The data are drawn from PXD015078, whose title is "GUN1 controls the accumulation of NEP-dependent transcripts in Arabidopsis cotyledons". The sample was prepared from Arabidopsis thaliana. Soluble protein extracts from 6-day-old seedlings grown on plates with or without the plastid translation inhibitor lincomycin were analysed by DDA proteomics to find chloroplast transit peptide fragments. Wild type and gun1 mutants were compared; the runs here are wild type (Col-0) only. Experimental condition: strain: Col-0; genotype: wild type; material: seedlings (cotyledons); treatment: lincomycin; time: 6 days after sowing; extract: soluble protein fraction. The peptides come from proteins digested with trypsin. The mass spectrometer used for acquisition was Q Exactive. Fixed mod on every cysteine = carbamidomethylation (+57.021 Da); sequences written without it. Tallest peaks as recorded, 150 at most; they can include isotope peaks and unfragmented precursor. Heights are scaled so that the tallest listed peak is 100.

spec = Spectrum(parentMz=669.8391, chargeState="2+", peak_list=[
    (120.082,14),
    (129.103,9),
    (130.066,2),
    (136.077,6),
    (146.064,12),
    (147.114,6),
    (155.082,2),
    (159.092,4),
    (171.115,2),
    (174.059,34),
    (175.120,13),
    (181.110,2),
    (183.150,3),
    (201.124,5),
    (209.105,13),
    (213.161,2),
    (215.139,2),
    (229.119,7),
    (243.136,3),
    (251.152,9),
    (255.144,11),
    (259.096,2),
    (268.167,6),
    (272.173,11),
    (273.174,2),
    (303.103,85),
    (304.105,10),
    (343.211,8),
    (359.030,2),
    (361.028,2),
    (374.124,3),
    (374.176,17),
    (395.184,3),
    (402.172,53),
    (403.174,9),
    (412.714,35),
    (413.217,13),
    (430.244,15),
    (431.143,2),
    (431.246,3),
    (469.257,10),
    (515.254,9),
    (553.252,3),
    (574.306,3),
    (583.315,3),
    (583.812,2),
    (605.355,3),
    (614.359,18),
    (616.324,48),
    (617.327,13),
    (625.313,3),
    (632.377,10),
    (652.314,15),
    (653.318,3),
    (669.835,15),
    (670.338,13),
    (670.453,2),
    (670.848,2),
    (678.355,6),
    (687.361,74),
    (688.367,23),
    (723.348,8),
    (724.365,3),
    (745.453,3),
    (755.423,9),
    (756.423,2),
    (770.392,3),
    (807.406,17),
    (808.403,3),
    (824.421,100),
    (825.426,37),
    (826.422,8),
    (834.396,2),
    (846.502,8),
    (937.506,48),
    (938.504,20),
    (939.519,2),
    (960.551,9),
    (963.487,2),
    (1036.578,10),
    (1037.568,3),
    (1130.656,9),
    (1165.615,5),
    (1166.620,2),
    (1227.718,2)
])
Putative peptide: [Acetyl]-MEVIHAWSAPR
Probability correct: 99%
Monoisotopic mass: 1337.6550 Da
Precursor mass error: +6.4 ppm
Matched intensity: 82%
Bond coverage: 10 of 10
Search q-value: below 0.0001
Neutral mass: 1337.664 Da
Order not fixed by the main ion series: none
Peak identities:
- 175.12: y1
- 272.17: y2
- 343.21: y3
- 430.24: y4
- 616.32: y5
- 687.36: y6
- 824.42: y7
- 412.71: y7++
- 937.51: y8
- 469.26: y8++
- 1036.58: y9
- 1165.62: y10
- 583.32: y10++
- 174.06: b1
- 303.10: b2
- 402.17: b3
- 515.25: b4
- 652.31: b5
- 723.35: b6
- 255.14: y2-NH3
- 574.31: y10-H2O++
- 146.06: a1
- 374.18: a3
- 669.84: prec++
- 181.11: int. HA-CO
- 201.12: int. EV-CO
- 209.11: int. HA
- 213.16: int. VI
- 229.12: int. EV
- 251.15: int. IH
- 395.18: int. HAW
- 159.09: imm(W)
- 273.17: y2 M+1
- 304.11: b2 M+1
- 403.17: b3 M+1
- 413.22: y7++ M+1
- 431.25: y4 M+1
- 583.81: y10++ M+1
- 617.33: y5 M+1
- 653.32: b5 M+1
- 670.34: prec++ M+1
- 688.37: y6 M+1
- 825.43: y7 M+1
- 826.42: y7 M+2
- 938.50: y8 M+1
- 1166.62: y10 M+1